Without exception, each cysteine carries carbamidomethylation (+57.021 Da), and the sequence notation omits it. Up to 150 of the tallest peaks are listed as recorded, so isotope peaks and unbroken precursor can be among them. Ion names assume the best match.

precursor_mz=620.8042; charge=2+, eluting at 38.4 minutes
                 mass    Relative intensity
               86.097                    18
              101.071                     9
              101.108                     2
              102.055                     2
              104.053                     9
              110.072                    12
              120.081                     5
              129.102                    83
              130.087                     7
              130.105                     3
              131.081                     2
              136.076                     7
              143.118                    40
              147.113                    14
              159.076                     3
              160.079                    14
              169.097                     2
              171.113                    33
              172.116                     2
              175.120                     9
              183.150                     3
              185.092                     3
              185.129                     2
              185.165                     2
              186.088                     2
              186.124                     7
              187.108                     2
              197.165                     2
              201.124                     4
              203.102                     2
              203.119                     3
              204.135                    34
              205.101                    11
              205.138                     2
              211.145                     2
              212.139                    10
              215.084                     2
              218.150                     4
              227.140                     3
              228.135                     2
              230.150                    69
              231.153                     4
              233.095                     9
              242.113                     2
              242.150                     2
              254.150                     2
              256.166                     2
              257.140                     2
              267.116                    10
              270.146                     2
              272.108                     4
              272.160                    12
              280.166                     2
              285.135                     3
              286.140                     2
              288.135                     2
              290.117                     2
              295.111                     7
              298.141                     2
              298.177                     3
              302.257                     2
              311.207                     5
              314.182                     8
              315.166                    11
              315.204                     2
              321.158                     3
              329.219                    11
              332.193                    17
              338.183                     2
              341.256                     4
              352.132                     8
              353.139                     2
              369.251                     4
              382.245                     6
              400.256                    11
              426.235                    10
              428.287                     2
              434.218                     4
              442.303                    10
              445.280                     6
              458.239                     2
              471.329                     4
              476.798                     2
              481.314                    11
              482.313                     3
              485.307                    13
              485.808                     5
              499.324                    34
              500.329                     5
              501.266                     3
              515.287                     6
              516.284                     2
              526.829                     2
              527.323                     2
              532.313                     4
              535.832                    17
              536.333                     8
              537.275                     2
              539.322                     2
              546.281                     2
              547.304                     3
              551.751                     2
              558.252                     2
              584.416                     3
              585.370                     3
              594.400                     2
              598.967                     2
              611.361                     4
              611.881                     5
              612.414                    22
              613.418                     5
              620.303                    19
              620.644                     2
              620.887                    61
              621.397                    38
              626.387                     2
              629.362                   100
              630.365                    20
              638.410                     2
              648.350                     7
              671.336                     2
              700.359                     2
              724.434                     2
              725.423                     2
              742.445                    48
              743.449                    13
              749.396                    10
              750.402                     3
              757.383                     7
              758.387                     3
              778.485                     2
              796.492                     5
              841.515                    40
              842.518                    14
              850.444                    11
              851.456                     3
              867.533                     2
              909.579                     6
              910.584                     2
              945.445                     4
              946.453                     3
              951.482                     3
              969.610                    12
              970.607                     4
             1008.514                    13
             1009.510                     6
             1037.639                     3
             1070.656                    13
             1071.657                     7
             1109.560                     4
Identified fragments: 175.120 y1 +R, 434.218 y3 +CV, 547.304 y4 +L, 648.350 y5 +T, 749.396 y6 +T, 850.444 y7 +T, 1008.514 y9 +GT, 1109.560 y10 +T, 233.095 b2 +MT, 290.117 b3 +G, 546.281 y10-H2O++, 215.084 b2-H2O, 272.108 b3-H2O, 205.101 a2, 86.097 imm(L/I), 104.053 imm(M), 750.402 y6 13C, 1009.510 y9 13C
Rank 1: MTGTTTTLCVR
Chance of being right: 90%
Modifications: only the fixed ones
Chemical formula: C49H89N15O18S2
Calculated mass: 1239.5951 Da
Explained intensity: 9%
Source protein: ferredoxin--NADP(+) reductase (Esi_0112_0005, D8LCX8)
Measured neutral mass: 1239.594 Da
Cleavage: one end was not made by the enzyme
Residues whose order the peaks leave open: C9-V10

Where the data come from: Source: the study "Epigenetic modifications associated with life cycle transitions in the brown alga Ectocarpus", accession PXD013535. Organism: Ectocarpus siliculosus. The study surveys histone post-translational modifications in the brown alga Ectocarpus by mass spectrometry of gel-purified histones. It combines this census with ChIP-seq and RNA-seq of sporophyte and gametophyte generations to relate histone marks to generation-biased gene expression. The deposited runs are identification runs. Histones acid-extracted from isolated nuclei, TCA-precipitated, separated on 14% SDS-PAGE; bands excised and digested with trypsin/LysC (or chymotrypsin, ArgC, elastase); nanoLC-MS/MS on Q Exactive HF-X or TripleTOF 6600, Mascot search. Experimental condition: strain: Ec32; material: histones from isolated nuclei; extract: acid-extracted histones, SDS-PAGE gel band, protease digest. Peptides were generated by digestion with trypsin. Instrument: Q Exactive HF-X (fragmentation by HCD).